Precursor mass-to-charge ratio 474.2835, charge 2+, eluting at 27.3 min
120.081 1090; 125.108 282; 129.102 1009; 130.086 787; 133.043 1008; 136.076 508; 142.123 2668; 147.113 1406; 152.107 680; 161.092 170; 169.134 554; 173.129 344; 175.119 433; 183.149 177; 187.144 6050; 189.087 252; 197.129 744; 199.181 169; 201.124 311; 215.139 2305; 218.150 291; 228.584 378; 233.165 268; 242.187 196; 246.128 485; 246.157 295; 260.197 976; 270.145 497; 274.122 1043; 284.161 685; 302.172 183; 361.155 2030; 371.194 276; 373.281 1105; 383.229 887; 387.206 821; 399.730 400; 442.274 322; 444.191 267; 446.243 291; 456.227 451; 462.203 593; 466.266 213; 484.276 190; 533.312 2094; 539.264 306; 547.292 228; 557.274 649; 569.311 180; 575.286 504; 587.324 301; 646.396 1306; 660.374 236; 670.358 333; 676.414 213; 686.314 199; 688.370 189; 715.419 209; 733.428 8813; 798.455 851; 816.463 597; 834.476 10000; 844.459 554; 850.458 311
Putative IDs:
1. ITSLC[+57.0215]LLK - very high
Modified residues: carbamidomethylation on C5; Elemental formula: C42H78N10O12S; Precursor error: +0.3 ppm; Matched intensity: 77%; Bonds covered: 7 of 7; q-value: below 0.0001; Protein match: Centrosomal protein of 192 kDa (CEP192, Q8TEP8); Position in protein: 915-922; Residues whose order the peaks leave open: none
Fragment matches:
- y7, 834.476
- y6, 733.428
- a2, 187.144
- b2, 215.139
- y4, 533.312
- internal SLC[+57.0215], 361.155
- y1, 147.113
- y5, 646.396
- y3, 373.281
- internal LC[+57.0215], 274.122
- y1-H2O, 129.102
- immonium C(cam), 133.043
- y2, 260.197
- internal LC[+57.0215]L, 387.206
- y1-NH3, 130.086
- b2-H2O, 197.129
- b3-H2O, 284.161
- b5-H2O, 557.274
- y7-H2O, 816.463
- internal TSLC[+57.0215], 462.203
- b5, 575.286
- internal LC[+57.0215]-CO, 246.128
- internal SL-CO, 173.129
- b6-H2O, 670.358
- internal SL, 201.124
- internal TS, 189.087
- a6, 660.374
- a5, 547.292
- y6-H2O, 715.419
- y2-H2O, 242.187
- b6, 688.370
- b3, 302.172
- internal TS-CO, 161.092

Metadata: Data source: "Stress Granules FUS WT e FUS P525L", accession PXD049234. Species of origin: Homo sapiens. Sample conditions: material: stress granule immunoprecipitate; genotype: FUS P525L; treatment: anti-GFP pull-down (GFP-G3BP1); stress: sodium arsenite 0.5 mM. The proteins were cleaved with trypsin. Measured on Orbitrap Exploris 480 (HCD).